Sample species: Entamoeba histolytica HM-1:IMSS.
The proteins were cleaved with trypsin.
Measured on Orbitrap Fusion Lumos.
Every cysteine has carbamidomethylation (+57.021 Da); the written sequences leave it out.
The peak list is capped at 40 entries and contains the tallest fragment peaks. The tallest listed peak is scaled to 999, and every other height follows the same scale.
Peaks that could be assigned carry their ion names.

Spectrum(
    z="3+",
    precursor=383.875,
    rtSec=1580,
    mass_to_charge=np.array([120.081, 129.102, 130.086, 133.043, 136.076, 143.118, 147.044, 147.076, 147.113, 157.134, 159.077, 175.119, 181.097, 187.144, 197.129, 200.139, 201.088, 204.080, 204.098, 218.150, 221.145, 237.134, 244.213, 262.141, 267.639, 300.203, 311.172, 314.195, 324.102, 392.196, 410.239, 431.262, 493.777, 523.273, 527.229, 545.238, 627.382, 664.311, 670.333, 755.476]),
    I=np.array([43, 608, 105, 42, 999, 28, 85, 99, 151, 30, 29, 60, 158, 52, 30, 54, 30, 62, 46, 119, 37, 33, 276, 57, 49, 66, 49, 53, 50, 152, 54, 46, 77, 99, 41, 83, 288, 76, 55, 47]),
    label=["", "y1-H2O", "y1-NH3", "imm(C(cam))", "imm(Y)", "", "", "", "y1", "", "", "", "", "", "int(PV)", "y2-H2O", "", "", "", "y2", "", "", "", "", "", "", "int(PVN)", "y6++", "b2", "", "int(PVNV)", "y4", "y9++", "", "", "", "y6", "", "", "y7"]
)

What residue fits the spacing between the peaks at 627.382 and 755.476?
With a residue mass of 128.095, lysine (K) matches the gap of 128.094.

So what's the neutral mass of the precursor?
The value is 1148.603 Da, the product of (m/z − 1.00728) and 3.

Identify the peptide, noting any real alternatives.
- YCAKPVNVAK (confidence 0.99)

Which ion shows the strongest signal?
m/z 136.076 represents imm(Y), namely the immonium ion of tyrosine.

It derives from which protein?
60S ribosomal protein L17, putative (EHI_127330, C4LX05), residues 4 to 13.